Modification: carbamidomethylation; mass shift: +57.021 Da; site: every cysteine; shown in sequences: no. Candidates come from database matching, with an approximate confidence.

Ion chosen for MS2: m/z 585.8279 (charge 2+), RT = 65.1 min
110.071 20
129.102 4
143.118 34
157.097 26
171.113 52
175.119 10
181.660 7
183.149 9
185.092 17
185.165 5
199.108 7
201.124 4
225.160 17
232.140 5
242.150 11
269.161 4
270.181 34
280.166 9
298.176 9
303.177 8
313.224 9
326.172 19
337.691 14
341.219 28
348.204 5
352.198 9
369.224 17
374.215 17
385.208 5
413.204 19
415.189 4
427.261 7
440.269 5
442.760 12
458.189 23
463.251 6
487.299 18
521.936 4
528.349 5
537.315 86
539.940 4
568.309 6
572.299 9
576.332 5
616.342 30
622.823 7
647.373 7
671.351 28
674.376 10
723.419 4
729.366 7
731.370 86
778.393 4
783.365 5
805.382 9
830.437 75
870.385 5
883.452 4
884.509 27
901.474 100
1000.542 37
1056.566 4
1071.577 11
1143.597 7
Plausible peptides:
#1 VAVAVDEIAAGR (prob. 99%)
Calculated mass: 1169.6404 Da; Matched intensity: 52%; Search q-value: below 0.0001; Protein's organism: Mycobacterium tuberculosis; Measured neutral mass: 1169.641 Da; Order not fixed by the main ion series: none
Ions assigned:
m/z 901.474: y9
m/z 731.370: y7
m/z 830.437: y8
m/z 171.113: b2
m/z 1000.542: y10
m/z 143.118: a2
m/z 270.181: b3
m/z 616.342: y6
m/z 341.219: b4
m/z 487.299: y5
m/z 374.215: y4
m/z 1071.577: y11
m/z 242.150: int AVA
m/z 175.119: y1
m/z 313.224: a4
m/z 303.177: y3
m/z 385.208: int VAVD
m/z 232.140: y2
Probable second peptide in the scan: SPLDPTSGDPLHPAPPR/3 at m/z 585.30, with b2 185.092, b3 298.176, y3 369.224, b4 413.204, y5 537.315, y6 674.376, b9 870.385, y8 884.509, y10 1056.566, y11 1143.597

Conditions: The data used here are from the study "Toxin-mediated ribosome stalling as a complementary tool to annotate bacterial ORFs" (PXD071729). Sampled organism(s): Mycobacterium tuberculosis H37Rv. Digestion of the proteins employed trypsin. The mass spectrometer used for acquisition was Orbitrap Eclipse.